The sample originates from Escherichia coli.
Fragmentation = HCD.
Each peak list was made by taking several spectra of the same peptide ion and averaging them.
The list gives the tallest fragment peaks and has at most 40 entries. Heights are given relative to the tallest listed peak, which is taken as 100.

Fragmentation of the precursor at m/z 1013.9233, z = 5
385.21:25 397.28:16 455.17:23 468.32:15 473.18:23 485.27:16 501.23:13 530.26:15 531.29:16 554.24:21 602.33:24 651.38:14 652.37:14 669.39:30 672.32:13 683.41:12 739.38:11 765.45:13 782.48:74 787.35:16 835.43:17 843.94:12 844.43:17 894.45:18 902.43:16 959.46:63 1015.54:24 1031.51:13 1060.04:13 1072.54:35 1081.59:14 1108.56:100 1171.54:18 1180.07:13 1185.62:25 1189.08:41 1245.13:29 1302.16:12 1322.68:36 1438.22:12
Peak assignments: 397.28 -> b4+, 468.32 -> b5+, 473.18 -> internal PNC(+57.02)T, 530.26 -> internal PGFID, 531.29 -> y5+, 602.33 -> y6+, 651.38 -> b7-H2O+, 652.37 -> b7-NH3+, 669.39 -> b7+, 739.38 -> y22+++, 765.45 -> b8-NH3+, 782.48 -> b8+, 835.43 -> y17-NH3++, 843.94 -> y17++, 844.43 -> y17++ 13C, 902.43 -> y10+, 959.46 -> y11+, 1060.04 -> y21++, 1072.54 -> y12+, 1081.59 -> b11+, 1108.56 -> y22++, 1180.07 -> y23-NH3++, 1185.62 -> y13+, 1245.13 -> y24++, 1322.68 -> y14+
Assignment: IIAVASNIPSDIVPNC(+57.02)TVVDLSGQILC(+57.02)PGFIDQHVHLIGGGGEAGPTTR (highly likely)
Mods: carbamidomethylation on C16 and carbamidomethylation on C27
Molecular formula: C221H358N62O70S2
Calculated monoisotopic mass: 5064.5801 Da
Backbone bonds with an ion: 16 of 48
Protein match: Isoaspartyl dipeptidase (iadA, P39377)